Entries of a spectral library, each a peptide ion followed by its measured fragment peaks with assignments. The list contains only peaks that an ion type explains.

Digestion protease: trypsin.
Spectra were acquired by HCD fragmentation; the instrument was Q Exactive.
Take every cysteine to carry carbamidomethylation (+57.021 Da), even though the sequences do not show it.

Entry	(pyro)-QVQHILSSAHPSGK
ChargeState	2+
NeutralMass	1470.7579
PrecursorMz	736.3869
388.219[100.0%] = y4
883.463[99.6%] = y9
589.311[96.6%] = b5
476.225[95.4%] = b4
110.072[48.9%] = imm. H
1084.562[41.1%] = b10
702.399[39.1%] = b6
770.388[34.2%] = y8
561.318[34.2%] = a5
129.103[28.6%] = y1-H2O
448.235[28.4%] = a4
996.562[27.2%] = y10
147.113[27.0%] = y1
567.314[23.7%] = y11++
929.484[12.5%] = b9-H2O
727.881[12.0%] = prec-NH3++
542.781[11.0%] = b10++
525.285[9.4%] = y5
370.210[9.4%] = y4-H2O
727.384[8.9%] = prec-H2O++
204.135[8.4%] = y2
1133.607[8.4%] = y11
683.349[7.9%] = y7
291.167[7.9%] = y3
634.828[7.9%] = b12++
625.821[7.6%] = b12-H2O++
END
Certainty: 99%

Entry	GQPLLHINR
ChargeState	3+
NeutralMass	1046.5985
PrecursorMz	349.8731
110.072[100.0%] = imm. H
652.391[23.1%] = y5
539.305[22.5%] = y4
175.119[22.4%] = y1
169.061[16.9%] = b2-NH3
402.246[14.2%] = y3
186.088[13.7%] = b2
END
Certainty: 99%